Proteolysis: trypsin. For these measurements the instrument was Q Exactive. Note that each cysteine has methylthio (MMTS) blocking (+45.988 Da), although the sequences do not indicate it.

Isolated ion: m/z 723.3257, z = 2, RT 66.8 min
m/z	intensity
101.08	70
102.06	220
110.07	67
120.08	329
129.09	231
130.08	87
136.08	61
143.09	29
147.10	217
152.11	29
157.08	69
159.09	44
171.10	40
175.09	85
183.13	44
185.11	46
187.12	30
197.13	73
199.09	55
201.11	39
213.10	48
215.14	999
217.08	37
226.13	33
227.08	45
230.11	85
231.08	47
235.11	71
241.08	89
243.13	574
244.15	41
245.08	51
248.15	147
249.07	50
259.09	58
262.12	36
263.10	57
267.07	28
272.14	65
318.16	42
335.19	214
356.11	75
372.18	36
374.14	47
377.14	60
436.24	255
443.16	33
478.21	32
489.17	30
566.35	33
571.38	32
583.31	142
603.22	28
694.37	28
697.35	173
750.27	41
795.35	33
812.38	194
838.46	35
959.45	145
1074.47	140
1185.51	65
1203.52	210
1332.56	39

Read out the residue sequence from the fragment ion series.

Precursor (2+) at m/z 723.3257: neutral mass 1444.637 Da.

We read the y series from the C-terminus, starting from water plus a proton (19.018):
y? 335.19: +316.17 = a stretch of undetermined residues
y? 436.24: +101.05 = T
y? 583.31: +147.07 = F
y? 697.35: +114.04 = N
y? 812.38: +115.03 = D
y? 959.45: +147.07 = F
y? 1074.47: +115.02 = D
y? 1203.52: +129.05 = E
y? 1332.56: +129.04 = E
From the final y ion to the full peptide (MH+): 113.08 = L/I

Start at 1.007 (a proton) and follow the b series from the N-terminus:
b2 243.13: +242.12 = a gap consistent with E + L/I, or K + N
b3 372.18: +129.05 = E

Sequence with mass gaps: LEEDFDNFT[gap 316.17]. Each L may be isoleucine.

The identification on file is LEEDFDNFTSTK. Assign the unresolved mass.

316.17 = STK (calculated 316.175)
The peptide's calculated mass is 1444.636 Da.

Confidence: near certain
Fragment ions: 102.06 = E immonium; 120.08 = F immonium; 215.14 = a2; 235.11 = int. DF-CO; 241.08 = int. EE-H2O; 243.13 = b2; 245.08 = int. ED; 259.09 = int. EE; 263.10 = int. DF; 335.19 = y3; 372.18 = b3; 377.14 = int. FDN; 436.24 = y4; 583.31 = y5; 697.35 = y6; 795.35 = y7-NH3; 812.38 = y7; 959.45 = y8; 1074.47 = y9; 1185.51 = y10-H2O; 1203.52 = y10; 1332.56 = y11